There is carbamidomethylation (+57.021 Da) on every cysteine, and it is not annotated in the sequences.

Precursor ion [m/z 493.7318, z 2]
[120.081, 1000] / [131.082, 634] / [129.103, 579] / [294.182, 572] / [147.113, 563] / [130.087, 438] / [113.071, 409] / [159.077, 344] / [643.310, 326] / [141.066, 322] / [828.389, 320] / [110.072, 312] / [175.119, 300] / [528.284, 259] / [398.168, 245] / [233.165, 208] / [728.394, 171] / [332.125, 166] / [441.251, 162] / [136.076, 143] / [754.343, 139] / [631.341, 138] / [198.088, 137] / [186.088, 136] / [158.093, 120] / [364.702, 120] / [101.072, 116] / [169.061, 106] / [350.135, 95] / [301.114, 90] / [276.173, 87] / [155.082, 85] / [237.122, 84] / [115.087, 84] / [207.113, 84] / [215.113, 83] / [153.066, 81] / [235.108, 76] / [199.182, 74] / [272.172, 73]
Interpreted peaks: 147.113 is y1, 294.182 is y2, 441.251 is y3, 528.284 is y4, 643.310 is y5, 828.389 is y7, 159.077 is b2, 129.103 is y1-H2O, 130.087 is y1-NH3, 276.173 is y2-H2O, 754.343 is y6-NH3, 141.066 is b2-H2O, 198.088 is b3-H2O, 131.082 is a2, 158.093 is int(GQ-CO), 186.088 is int(GQ), 207.113 is int(SF-CO), 235.108 is int(SF), 301.114 is int(GQD), 332.125 is int(DSF-H2O), 350.135 is int(DSF), 101.072 is immonium Q, 120.081 is immonium F
Interpretation: GTGQDSFFK, 99%
Calculated mass: 985.4505 Da
Explained intensity: 71%
Bonds covered: 6 of 8
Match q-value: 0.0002

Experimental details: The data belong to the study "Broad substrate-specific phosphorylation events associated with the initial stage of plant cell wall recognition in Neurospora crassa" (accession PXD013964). The origin of the sample is Neurospora crassa. Recorded for this sample: strain: FGSC 2489; genotype: wild type; medium: Vogel's salts, pre-grown on 2% sucrose; treatment: D-galacturonic acid + L-rhamnose; dose: 1 mM each; time: 2 minute. Digestion protease: trypsin. Mass spectrometer: Q Exactive.